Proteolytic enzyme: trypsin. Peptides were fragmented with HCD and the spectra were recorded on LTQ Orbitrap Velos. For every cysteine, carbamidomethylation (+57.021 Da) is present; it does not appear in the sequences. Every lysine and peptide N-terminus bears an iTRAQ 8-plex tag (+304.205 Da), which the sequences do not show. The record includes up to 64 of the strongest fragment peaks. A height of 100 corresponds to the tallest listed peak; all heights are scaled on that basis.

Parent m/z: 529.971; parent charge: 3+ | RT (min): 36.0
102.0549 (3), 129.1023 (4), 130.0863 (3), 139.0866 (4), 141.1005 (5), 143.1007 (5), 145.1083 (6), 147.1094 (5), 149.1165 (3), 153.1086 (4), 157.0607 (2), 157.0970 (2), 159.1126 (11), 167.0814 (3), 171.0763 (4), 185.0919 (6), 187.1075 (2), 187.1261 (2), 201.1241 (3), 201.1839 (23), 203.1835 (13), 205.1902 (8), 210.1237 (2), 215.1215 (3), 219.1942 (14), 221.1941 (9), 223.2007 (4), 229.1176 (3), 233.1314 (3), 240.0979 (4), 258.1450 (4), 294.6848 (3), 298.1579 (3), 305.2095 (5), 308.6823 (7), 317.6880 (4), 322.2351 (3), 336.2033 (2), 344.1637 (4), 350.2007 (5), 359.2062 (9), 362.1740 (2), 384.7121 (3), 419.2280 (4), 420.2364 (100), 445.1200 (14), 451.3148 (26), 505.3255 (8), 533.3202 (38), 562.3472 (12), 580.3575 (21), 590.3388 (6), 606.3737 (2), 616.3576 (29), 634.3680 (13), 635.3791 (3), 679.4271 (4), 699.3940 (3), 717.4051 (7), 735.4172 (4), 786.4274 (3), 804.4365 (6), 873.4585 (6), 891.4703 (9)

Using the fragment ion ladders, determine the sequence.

Precursor: m/z 529.971; charge: 3+; neutral mass: 1586.891 Da.

The y ladder begins at 19.018 (water plus a proton) and is read from the C-terminus:
y1 451.3148: +432.2970 = K(+304.21)
y2 580.3575: +129.0427 = E
y3 679.4271: +99.0696 = V
Delta mass, final y ion to intact peptide (MH+): 908.47 = a stretch that the mass alone does not identify

b ions: N-terminus first, starting mass one proton (1.007):
b1 420.2364: +419.2291 = D with the terminal +304.21
b2 533.3202: +113.0838 = L/I
b3 634.3680: +101.0478 = T
b4 735.4172: +101.0492 = T

Across the two ladders, b 735.4172 to the complement of y 679.4271: 174.06 = perhaps S + S

Together the steps give DLTT[174.06 Da]VEK, with each open stretch written as its mass. L = Leu or Ile.

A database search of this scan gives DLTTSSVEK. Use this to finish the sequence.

174.06 Da is SS, whose residues add up to 174.064.
Its calculated mass is 1586.898 Da, and the precursor gives 1586.891.

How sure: almost certain, 99%
Fragment ions:
102.0549: E immonium
159.1126: internal SV-CO
187.1075: internal SV
201.1241: internal VE-CO
229.1176: internal VE
305.2095: cleaved tag
420.2364: b1
451.3148: y1
505.3255: a2
533.3202: b2
562.3472: y2-H2O
580.3575: y2
606.3737: a3
616.3576: b3-H2O
634.3680: b3
635.3791: b3 iso1
679.4271: y3
717.4051: b4-H2O
735.4172: b4
804.4365: b5-H2O
891.4703: b6-H2O